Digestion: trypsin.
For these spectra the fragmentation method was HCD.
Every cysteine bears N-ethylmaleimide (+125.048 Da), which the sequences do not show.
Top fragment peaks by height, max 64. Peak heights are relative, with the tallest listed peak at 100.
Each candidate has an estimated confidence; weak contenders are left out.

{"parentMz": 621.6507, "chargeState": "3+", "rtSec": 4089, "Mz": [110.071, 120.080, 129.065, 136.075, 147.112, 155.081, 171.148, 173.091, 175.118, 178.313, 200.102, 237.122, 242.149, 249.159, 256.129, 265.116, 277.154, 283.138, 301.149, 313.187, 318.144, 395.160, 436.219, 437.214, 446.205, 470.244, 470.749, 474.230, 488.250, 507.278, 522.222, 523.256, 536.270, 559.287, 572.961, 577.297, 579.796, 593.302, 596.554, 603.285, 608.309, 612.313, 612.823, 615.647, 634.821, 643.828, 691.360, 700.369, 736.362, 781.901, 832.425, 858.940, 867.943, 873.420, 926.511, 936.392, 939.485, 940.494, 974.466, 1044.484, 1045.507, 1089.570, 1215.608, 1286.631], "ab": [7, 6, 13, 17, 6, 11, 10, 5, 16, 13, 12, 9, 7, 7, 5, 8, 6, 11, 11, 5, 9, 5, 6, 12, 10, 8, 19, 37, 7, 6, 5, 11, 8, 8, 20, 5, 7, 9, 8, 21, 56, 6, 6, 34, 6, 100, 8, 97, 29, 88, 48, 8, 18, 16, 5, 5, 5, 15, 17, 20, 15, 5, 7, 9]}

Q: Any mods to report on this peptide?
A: No, none to report.

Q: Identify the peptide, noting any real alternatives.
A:
#1 GAATYLAGLATHYVPSDR (99%)

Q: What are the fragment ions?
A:
imm(H) 110.071
b_2 129.065
imm(Y) 136.075
int(AT-H2O) 155.081
int(AT) 173.091
y_1 175.118
b_3 200.102
int(TY-CO) 237.122
int(LAG) 242.149
int(YL-CO) 249.159
int(TY) 265.116
int(YL) 277.154
b_4-H2O 283.138
b_4 301.149
int(AGLA) 313.187
y_7++ 437.214
b_5-H2O 446.205
y_4 474.230
y_9++ 523.256
b_6-H2O 559.287
b_6 577.297
y_10++ 579.796
y_11++ 608.309
parent-H2O+++ 615.647
y_12-H2O++ 634.821
y_12++ 643.828
y_13-H2O++ 691.360
y_13++ 700.369
y_6 736.362
y_14++ 781.901
y_15++ 832.425
y_16-H2O++ 858.940
y_16++ 867.943
y_7 873.420
y_8 974.466
y_9 1045.507
y_11 1215.608

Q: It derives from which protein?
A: 3-hydroxyisobutyryl-CoA hydrolase (FGENESH: predicted gene_7.106, A0A0K3CH59, Rhodotorula toruloides), residues 221 to 238; number of other genes with the same peptide: 1.